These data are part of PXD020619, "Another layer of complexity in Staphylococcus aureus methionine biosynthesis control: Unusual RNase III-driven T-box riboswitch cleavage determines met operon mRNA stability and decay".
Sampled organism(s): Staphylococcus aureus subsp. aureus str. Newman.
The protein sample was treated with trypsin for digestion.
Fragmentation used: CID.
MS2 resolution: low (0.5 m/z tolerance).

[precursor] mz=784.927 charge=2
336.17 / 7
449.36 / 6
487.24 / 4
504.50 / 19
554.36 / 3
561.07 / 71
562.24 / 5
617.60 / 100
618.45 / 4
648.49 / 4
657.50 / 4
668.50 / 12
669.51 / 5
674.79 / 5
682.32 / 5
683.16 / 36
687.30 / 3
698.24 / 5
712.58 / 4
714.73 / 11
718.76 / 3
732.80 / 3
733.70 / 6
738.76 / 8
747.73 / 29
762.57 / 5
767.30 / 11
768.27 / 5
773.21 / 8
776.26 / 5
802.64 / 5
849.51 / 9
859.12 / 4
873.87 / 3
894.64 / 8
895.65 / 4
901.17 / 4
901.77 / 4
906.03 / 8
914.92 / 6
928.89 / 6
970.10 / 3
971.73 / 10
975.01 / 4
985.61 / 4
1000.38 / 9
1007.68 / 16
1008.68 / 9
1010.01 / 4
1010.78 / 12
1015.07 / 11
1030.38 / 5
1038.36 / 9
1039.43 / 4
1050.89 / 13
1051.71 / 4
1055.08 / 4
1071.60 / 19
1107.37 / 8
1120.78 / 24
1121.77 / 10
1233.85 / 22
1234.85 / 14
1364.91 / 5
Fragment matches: y3 (336.17), y4 (449.36), b8 2+ (504.50), b4 (554.36), b9 2+ (561.07), b10 2+ (617.60), y6-H2O (657.50), b5 (668.50), b5 M+1 (669.51), b11 2+ (683.16), b12 2+ (747.73), b7 (894.64), b7 M+1 (895.65), b8 (1007.68), b8 M+1 (1008.68), b9 (1120.78), b9 M+1 (1121.77), b10 (1233.85), b10 M+1 (1234.85), b11 (1364.91)
Best candidate: (cam)-RLLNNPELLLMEG, probability 60%
Measured neutral mass: 1567.839 Da